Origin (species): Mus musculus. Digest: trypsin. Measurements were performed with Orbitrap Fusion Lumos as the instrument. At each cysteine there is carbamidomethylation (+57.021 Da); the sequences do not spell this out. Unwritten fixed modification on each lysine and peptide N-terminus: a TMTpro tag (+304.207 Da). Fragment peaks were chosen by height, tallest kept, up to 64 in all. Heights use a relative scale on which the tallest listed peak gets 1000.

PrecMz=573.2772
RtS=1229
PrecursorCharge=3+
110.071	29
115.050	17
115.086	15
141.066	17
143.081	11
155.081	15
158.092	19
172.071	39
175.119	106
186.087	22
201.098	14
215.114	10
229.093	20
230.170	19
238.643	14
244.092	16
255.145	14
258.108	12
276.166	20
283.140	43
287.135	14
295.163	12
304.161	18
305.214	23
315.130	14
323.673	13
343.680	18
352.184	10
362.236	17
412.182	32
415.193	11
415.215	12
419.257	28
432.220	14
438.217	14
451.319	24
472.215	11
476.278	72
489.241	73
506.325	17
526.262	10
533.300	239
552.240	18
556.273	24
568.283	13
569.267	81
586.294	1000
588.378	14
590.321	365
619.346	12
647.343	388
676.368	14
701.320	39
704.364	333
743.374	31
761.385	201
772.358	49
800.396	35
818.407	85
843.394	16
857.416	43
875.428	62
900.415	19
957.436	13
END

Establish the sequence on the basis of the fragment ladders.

Taking the precursor at m/z 573.2772 with its charge of 3+, we get a neutral mass of 1716.810 Da.

y series | from C-terminus | start H2O + H+ (19.018):
y1 175.119: +156.101 = R
y2 304.161: +129.042 = E
y3 432.220: +128.059 = Q
y4 489.241: +57.021 = G
y5 586.294: +97.053 = P
y6 701.320: +115.026 = D
y7 772.358: +71.038 = A
y8 843.394: +71.036 = A
y9 900.415: +57.021 = G
y10 957.436: +57.021 = G
From the final y ion to the whole peptide (MH+): 760.38 = residues not identified by this step

The b ions, taken from the N-terminus, build up from a proton (1.007):
b1 362.236: +361.229 = G with the terminal +304.21
b2 419.257: +57.021 = G
b3 476.278: +57.021 = G
b4 533.300: +57.022 = G
b5 590.321: +57.021 = G
b6 647.343: +57.022 = G
b7 704.364: +57.021 = G
b8 761.385: +57.021 = G
b9 818.407: +57.022 = G
b10 875.428: +57.021 = G

The peptide comes out as GGGGGGGGGGAADPGQER, calculated mass 1716.810 Da.

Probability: 99%
Explained peaks: [(115.050, "int. GG"), (115.086, "int. AA-CO"), (143.081, "int. AA"), (155.081, "int. PG"), (158.092, "y1-NH3"), (172.071, "int. GGG"), (175.119, "y1"), (186.087, "int. GQ"), (229.093, "int. GGGG"), (258.108, "int. QE"), (283.140, "int. PGQ"), (287.135, "y2-NH3"), (304.161, "y2"), (305.214, "whole tag"), (315.130, "int. GQE"), (362.236, "b1"), (412.182, "int. PGQE"), (415.193, "y3-NH3"), (419.257, "b2"), (432.220, "y3"), (472.215, "y4-NH3"), (476.278, "b3"), (489.241, "y4"), (533.300, "b4"), (568.283, "y5-H2O"), (569.267, "y5-NH3"), (586.294, "y5"), (590.321, "b5"), (619.346, "a6"), (647.343, "b6"), (676.368, "a7"), (701.320, "y6"), (704.364, "b7"), (743.374, "b8-H2O"), (761.385, "b8"), (772.358, "y7"), (800.396, "b9-H2O"), (818.407, "b9"), (843.394, "y8"), (857.416, "b10-H2O"), (875.428, "b10"), (900.415, "y9"), (957.436, "y10")]